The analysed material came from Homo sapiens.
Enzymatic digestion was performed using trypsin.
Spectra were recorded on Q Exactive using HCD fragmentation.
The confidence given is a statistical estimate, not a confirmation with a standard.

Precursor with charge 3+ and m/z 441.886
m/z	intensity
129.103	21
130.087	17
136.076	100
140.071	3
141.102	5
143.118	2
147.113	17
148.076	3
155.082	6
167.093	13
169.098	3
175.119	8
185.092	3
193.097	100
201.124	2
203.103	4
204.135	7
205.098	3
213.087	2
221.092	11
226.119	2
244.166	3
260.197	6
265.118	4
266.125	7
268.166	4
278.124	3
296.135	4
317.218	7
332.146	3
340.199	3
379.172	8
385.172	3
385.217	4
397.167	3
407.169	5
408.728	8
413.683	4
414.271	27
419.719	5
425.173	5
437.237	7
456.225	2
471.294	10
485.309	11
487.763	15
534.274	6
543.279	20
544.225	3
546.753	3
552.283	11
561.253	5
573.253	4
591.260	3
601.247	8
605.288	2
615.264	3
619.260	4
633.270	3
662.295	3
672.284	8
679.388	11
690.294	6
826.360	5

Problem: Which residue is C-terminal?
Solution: Lysine, symbol K.

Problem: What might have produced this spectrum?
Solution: GYETGHH(+57.02)APGLK, 90%

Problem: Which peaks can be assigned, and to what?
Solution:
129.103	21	y1-H2O
130.087	17	y1-NH3
136.076	100	Y immonium
140.071	3	unknown
141.102	5	int AP-CO
143.118	2	unknown
147.113	17	y1
148.076	3	unknown
155.082	6	int PG
167.093	13	unknown
169.098	3	int AP
175.119	8	unknown
185.092	3	unknown
193.097	100	a2
201.124	2	unknown
203.103	4	unknown
204.135	7	unknown
205.098	3	unknown
213.087	2	unknown
221.092	11	b2
226.119	2	int APG
244.166	3	unknown
260.197	6	y2
265.118	4	unknown
266.125	7	int H(+57.02)A
268.166	4	int PGL
278.124	3	int TGH-H2O
296.135	4	int TGH
317.218	7	y3
332.146	3	int HH(+57.02)
340.199	3	y6(2+)
379.172	8	unknown
385.172	3	unknown
385.217	4	unknown
397.167	3	unknown
407.169	5	unknown
408.728	8	y7(2+)
413.683	4	unknown
414.271	27	y4
419.719	5	unknown
425.173	5	unknown
437.237	7	y8(2+)
456.225	2	unknown
471.294	10	unknown
485.309	11	y5
487.763	15	y9(2+)
534.274	6	unknown
543.279	20	y10-H2O(2+)
544.225	3	unknown
546.753	3	unknown
552.283	11	y10(2+)
561.253	5	unknown
573.253	4	unknown
591.260	3	unknown
601.247	8	unknown
605.288	2	unknown
615.264	3	unknown
619.260	4	unknown
633.270	3	unknown
662.295	3	unknown
672.284	8	unknown
679.388	11	y6
690.294	6	unknown
826.360	5	unknown

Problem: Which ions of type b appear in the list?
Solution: b2.

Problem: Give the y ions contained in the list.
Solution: y1, y2, y3, y4, y5, y6, y7, y8, y9 and y10.

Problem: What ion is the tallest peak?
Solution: Ion: Y immonium. m/z: 136.076. Corresponds to the immonium ion of tyrosine.

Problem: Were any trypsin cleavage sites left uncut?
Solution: None.